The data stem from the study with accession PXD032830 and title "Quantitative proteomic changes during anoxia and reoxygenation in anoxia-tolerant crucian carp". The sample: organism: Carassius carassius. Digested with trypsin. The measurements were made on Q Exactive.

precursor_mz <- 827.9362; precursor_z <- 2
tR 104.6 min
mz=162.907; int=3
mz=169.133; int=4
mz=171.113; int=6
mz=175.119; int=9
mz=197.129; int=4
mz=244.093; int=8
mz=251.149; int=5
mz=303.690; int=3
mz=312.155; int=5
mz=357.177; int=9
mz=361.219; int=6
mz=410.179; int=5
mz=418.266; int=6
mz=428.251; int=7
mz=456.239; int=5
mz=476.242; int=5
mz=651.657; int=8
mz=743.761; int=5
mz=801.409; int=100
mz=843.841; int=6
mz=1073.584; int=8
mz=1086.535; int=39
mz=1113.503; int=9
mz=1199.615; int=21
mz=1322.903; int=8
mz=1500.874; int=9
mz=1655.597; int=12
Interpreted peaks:
- 169.133: internal-PV-CO
- 171.113: b2
- 175.119: y1
- 197.129: internal-PV
- 244.093: internal-GAD
- 312.155: internal-DPV
- 357.177: b4
- 361.219: y3
- 428.251: a5
- 456.239: b5
- 476.242: y4
- 801.409: y7
- 1086.535: y10
- 1199.615: y11
Peptide call: LGADVLGIDPVEDSVR
Conf.: near certain, 99%
Modifications: none
Elemental formula: C71H119N19O26
Intensity explained: 72%
Measured neutral mass: 1653.858 Da